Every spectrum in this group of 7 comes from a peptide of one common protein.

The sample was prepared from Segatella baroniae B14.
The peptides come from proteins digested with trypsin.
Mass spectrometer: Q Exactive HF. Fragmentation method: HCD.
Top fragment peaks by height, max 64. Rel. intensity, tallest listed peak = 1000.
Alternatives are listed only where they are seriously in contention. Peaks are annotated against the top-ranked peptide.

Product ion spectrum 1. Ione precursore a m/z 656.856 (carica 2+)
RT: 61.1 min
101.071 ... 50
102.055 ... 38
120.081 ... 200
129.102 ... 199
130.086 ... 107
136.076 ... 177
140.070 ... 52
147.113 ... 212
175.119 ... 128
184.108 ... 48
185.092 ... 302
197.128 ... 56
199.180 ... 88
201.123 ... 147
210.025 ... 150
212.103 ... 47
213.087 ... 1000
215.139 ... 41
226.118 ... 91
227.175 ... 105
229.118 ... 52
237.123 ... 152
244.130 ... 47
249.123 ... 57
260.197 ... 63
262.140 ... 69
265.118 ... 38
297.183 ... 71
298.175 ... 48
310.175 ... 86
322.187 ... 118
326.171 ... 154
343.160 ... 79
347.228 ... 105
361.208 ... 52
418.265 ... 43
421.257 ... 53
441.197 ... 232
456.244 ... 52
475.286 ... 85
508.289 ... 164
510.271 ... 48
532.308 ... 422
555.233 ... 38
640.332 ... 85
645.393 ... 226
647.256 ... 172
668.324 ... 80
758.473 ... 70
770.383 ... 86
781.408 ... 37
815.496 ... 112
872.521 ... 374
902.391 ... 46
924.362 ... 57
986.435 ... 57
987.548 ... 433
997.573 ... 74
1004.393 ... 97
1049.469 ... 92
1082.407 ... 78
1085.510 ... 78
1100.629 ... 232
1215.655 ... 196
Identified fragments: 147.113 -> y1, 260.197 -> y2, 347.228 -> y3, 418.265 -> y4, 475.286 -> y5, 532.308 -> y6, 645.393 -> y7, 758.473 -> y8, 815.496 -> y9, 872.521 -> y10, 987.548 -> y11, 1100.629 -> y12, 1215.655 -> y13, 213.087 -> b2, 326.171 -> b3, 441.197 -> b4, 668.324 -> b7, 781.408 -> b8, 129.102 -> y1-H2O, 130.086 -> y1-NH3, 185.092 -> a2, 298.175 -> a3, 640.332 -> a7, 199.180 -> internal-LI-CO, 201.123 -> internal-SL, 227.175 -> internal-LI, 229.118 -> internal-DI, 343.160 -> internal-IDGG
Assignment: PDIDGGLIGGASLK
Confidence: 0.99
Close rivals: none found

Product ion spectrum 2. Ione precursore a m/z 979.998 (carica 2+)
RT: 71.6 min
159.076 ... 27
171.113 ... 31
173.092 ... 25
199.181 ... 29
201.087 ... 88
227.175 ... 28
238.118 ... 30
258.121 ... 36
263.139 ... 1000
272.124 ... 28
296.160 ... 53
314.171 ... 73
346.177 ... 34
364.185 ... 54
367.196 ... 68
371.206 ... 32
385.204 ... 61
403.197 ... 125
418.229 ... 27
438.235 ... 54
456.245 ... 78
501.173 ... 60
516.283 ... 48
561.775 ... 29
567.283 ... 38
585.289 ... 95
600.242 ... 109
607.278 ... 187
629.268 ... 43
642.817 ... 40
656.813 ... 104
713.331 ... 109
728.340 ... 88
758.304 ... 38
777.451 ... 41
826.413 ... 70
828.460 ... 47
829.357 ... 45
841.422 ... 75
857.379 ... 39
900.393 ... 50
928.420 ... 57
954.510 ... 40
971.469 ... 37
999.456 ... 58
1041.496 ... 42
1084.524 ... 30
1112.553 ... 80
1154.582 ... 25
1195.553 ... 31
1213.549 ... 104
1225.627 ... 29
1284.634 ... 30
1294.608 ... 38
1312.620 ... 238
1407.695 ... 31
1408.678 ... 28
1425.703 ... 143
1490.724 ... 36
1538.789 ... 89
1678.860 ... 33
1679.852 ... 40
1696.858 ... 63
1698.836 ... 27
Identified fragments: 263.139 -> y2, 364.185 -> y3, 201.087 -> b2, 314.171 -> b3, 385.204 -> b4, 456.245 -> b5, 585.289 -> b6, 1213.549 -> b11, 607.278 -> b11²⁺, 1312.620 -> b12, 656.813 -> b12²⁺, 1425.703 -> b13, 1538.789 -> b14, 1696.858 -> b16, 346.177 -> y3-H2O, 403.197 -> y4-H2O, 516.283 -> y5-H2O, 296.160 -> b3-H2O, 367.196 -> b4-H2O, 438.235 -> b5-H2O, 1294.608 -> b12-H2O, 1407.695 -> b13-H2O, 1408.678 -> b13-NH3, 1678.860 -> b16-H2O, 173.092 -> a2, 159.076 -> internal-GT, 171.113 -> internal-IG, 199.181 -> internal-II-CO, 227.175 -> internal-II, 272.124 -> internal-AAE, 501.173 -> internal-PNC[Carbamidomethyl]E, 600.242 -> internal-PNC[Carbamidomethyl]EV, 713.331 -> internal-PNC[Carbamidomethyl]EVI, 1679.852 -> b16-H2O isotope
Assignment: EALAAEKPNC[Carbamidomethyl]EVIIGTPF
Confidence: 0.99
Close rivals: none found

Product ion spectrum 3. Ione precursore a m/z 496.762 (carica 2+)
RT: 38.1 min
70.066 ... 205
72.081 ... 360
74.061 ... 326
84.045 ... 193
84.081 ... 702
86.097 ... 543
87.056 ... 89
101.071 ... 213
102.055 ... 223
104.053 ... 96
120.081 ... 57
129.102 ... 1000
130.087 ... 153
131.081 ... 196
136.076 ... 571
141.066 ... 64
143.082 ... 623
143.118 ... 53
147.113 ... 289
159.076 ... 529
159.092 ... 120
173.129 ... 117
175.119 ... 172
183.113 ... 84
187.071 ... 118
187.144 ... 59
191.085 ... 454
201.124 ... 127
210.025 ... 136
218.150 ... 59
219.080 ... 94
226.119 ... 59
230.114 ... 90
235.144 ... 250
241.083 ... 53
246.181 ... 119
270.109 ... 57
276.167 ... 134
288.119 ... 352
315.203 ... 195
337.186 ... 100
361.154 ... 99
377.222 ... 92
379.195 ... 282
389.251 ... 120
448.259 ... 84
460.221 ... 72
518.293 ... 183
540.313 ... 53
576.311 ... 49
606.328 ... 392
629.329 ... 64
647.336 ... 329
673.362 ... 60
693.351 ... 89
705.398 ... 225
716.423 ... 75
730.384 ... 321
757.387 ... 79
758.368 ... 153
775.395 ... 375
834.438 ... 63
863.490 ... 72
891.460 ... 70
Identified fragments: 147.113 -> y1, 246.181 -> y2, 377.222 -> y3, 448.259 -> y4, 606.328 -> y6, 705.398 -> y7, 834.438 -> y8, 891.460 -> y9, 159.076 -> b2, 288.119 -> b3, 129.102 -> y1-H2O, 130.087 -> y1-NH3, 141.066 -> b2-H2O, 270.109 -> b3-H2O, 74.061 -> a1, 131.081 -> a2, 230.114 -> internal-SAA, 361.154 -> internal-SAAM, 72.081 -> V immonium, 84.045 -> E-H2O immonium, 84.081 -> K-NH3 immonium, 102.055 -> E immonium, 104.053 -> M immonium
Assignment: TGEVSAAMVK
Confidence: 0.90
Close rivals: none found

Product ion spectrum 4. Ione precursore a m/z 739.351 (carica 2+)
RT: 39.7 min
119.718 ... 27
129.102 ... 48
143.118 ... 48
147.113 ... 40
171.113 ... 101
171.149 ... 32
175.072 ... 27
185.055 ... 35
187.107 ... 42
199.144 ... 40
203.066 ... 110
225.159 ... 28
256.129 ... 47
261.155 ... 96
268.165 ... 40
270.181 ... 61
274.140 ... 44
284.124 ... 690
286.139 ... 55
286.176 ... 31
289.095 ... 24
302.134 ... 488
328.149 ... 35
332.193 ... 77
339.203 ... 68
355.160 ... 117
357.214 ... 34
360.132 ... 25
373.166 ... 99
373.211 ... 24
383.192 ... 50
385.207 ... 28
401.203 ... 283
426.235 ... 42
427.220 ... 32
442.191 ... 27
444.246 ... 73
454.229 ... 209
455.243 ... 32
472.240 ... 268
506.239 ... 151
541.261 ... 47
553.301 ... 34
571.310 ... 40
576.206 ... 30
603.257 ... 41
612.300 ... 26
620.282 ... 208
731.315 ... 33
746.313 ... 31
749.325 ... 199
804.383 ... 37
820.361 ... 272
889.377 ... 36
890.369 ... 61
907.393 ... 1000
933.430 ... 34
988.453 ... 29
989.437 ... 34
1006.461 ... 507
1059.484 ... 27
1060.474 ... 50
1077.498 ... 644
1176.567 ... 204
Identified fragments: 147.113 -> y1, 261.155 -> y2, 332.193 -> y3, 506.239 -> y4, 620.282 -> y5, 749.325 -> y6, 820.361 -> y7, 907.393 -> y8, 1006.461 -> y9, 1077.498 -> y10, 1176.567 -> y11, 203.066 -> b2, 302.134 -> b3, 401.203 -> b4, 472.240 -> b5, 571.310 -> b6, 129.102 -> y1-H2O, 603.257 -> y5-NH3, 731.315 -> y6-H2O, 889.377 -> y8-H2O, 890.369 -> y8-NH3, 988.453 -> y9-H2O, 989.437 -> y9-NH3, 1059.484 -> y10-H2O, 1060.474 -> y10-NH3, 185.055 -> b2-H2O, 284.124 -> b3-H2O, 383.192 -> b4-H2O, 454.229 -> b5-H2O, 553.301 -> b6-H2O, 175.072 -> a2, 274.140 -> a3, 373.211 -> a4, 444.246 -> a5, 143.118 -> internal-VA-CO, 171.113 -> internal-VA, 171.149 -> internal-VV-CO, 187.107 -> internal-SV, 199.144 -> internal-VV, 268.165 -> internal-SVV-H2O, 270.181 -> internal-VVA, 286.176 -> internal-SVV, 289.095 -> internal-NC[Propionamide], 357.214 -> internal-SVVA, 360.132 -> internal-NC[Propionamide]A
Assignment: DSVVAVSAENC[Propionamide]ANK
Confidence: 0.90
Close rivals: none found

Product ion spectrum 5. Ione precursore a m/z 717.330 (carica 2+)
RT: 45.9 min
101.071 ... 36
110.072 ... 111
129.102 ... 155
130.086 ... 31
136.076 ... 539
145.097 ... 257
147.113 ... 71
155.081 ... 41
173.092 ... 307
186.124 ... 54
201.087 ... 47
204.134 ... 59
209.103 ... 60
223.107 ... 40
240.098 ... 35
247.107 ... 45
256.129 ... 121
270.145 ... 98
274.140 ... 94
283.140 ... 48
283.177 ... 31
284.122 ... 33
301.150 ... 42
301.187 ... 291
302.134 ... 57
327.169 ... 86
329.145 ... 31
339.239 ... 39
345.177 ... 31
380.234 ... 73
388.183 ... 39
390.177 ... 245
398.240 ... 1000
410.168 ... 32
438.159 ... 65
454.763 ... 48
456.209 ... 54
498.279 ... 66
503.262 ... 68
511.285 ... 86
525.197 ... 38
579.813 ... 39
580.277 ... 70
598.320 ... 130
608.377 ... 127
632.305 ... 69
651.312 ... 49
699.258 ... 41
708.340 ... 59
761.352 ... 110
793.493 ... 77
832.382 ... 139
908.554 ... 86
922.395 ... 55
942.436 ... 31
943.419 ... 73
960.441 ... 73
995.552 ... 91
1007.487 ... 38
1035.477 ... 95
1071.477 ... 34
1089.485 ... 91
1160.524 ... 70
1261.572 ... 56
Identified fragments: 390.177 -> y3, 503.262 -> y4, 632.305 -> y5, 761.352 -> y6, 832.382 -> y7, 960.441 -> y8, 1089.485 -> y9, 1160.524 -> y10, 1261.572 -> y11, 173.092 -> b2, 274.140 -> b3, 345.177 -> b4, 942.436 -> y8-H2O, 943.419 -> y8-NH3, 1071.477 -> y9-H2O, 155.081 -> b2-H2O, 256.129 -> b3-H2O, 327.169 -> b4-H2O, 456.209 -> b5-H2O, 145.097 -> a2, 201.087 -> internal-AE, 209.103 -> internal-HA, 284.122 -> internal-TAE-H2O, 302.134 -> internal-TAE, 329.145 -> internal-AEQ, 101.071 -> Q immonium, 110.072 -> H immonium, 136.076 -> Y immonium
Assignment: TATAEQAEEIHAY
Confidence: 0.99
Close rivals: none found

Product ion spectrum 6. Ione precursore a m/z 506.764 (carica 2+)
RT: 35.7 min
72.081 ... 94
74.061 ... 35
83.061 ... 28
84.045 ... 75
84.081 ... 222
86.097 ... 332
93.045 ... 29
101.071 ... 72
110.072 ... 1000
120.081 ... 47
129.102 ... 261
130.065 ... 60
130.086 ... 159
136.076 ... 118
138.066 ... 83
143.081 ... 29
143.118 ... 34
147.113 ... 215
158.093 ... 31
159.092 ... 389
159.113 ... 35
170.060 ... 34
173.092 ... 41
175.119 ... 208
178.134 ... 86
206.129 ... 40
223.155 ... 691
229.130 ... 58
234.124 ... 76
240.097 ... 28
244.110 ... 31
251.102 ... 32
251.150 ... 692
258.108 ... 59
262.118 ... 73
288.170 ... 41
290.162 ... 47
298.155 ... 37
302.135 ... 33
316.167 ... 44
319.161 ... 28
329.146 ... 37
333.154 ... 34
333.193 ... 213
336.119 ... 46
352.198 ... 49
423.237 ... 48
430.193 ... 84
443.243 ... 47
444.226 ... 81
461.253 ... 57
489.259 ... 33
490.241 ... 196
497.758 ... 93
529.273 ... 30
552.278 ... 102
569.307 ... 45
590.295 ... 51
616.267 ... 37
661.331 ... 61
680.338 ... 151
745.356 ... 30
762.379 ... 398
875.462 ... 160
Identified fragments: 147.113 -> y1, 333.193 -> y2, 461.253 -> y3, 590.295 -> y4, 661.331 -> y5, 762.379 -> y6, 875.462 -> y7, 251.150 -> b2, 352.198 -> b3, 423.237 -> b4, 552.278 -> b5, 680.338 -> b6, 129.102 -> y1-H2O, 130.086 -> y1-NH3, 316.167 -> y2-NH3, 443.243 -> y3-H2O, 444.226 -> y3-NH3, 745.356 -> y6-NH3, 223.155 -> a2, 497.758 -> prec-H2O²⁺, 173.092 -> internal-TA, 240.097 -> internal-EQ-H2O, 258.108 -> internal-EQ, 302.135 -> internal-TAE, 329.146 -> internal-AEQ, 430.193 -> internal-TAEQ, 74.061 -> T immonium, 84.045 -> E-H2O immonium, 84.081 -> K-NH3 immonium, 86.097 -> L/I immonium, 101.071 -> Q immonium, 110.072 -> H immonium, 159.092 -> W immonium
Assignment: HLTAEQWK
Confidence: 0.99
Close rivals: none found

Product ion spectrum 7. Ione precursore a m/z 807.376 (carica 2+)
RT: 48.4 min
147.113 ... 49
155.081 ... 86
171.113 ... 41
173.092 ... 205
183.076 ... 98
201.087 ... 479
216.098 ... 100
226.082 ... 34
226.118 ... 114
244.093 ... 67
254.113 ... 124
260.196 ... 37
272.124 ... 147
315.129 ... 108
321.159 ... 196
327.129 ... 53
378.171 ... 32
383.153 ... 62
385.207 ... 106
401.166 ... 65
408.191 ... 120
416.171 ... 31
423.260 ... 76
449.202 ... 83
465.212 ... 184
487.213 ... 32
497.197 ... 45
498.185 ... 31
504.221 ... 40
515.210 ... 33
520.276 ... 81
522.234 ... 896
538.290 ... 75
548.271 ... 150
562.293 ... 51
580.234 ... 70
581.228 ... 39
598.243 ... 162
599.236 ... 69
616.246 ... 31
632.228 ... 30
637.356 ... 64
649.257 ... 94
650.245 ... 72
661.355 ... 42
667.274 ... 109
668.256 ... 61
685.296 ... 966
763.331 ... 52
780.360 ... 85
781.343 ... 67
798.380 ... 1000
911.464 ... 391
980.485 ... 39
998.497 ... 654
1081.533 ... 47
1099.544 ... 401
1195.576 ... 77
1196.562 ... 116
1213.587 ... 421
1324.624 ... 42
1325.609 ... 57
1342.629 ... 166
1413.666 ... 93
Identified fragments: 147.113 -> y1, 321.159 -> y2, 408.191 -> y3, 465.212 -> y4, 522.234 -> y5, 685.296 -> y6, 798.380 -> y7, 911.464 -> y8, 998.497 -> y9, 1099.544 -> y10, 1213.587 -> y11, 1342.629 -> y12, 1413.666 -> y13, 201.087 -> b2, 272.124 -> b3, 401.166 -> b4, 515.210 -> b5, 504.221 -> y5-H2O, 980.485 -> y9-H2O, 1081.533 -> y10-H2O, 1195.576 -> y11-H2O, 1196.562 -> y11-NH3, 1324.624 -> y12-H2O, 1325.609 -> y12-NH3, 183.076 -> b2-H2O, 254.113 -> b3-H2O, 383.153 -> b4-H2O, 497.197 -> b5-H2O, 498.185 -> b5-NH3, 598.243 -> b6-H2O, 599.236 -> b6-NH3, 173.092 -> a2, 487.213 -> a5, 216.098 -> internal-NT, 226.082 -> internal-EN-H2O, 244.093 -> internal-EN, 315.129 -> internal-AEN
Assignment: EAAENTSILYGGSC[Propionamide]K
Confidence: 0.90
Close rivals: none found

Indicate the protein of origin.
Triosephosphate isomerase (tpiA_2, D8DVS6).

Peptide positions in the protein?
EALAAEKPNCEVIIGTPF (28-45), DSVVAVSAENCANK (57-70), TGEVSAAMVK (76-85), HLTAEQWK (154-161), TATAEQAEEIHAY (178-190), EAAENTSILYGGSCK (202-216), PDIDGGLIGGASLK (227-240).

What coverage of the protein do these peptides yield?
Out of 252 residues, 92; that is 37%.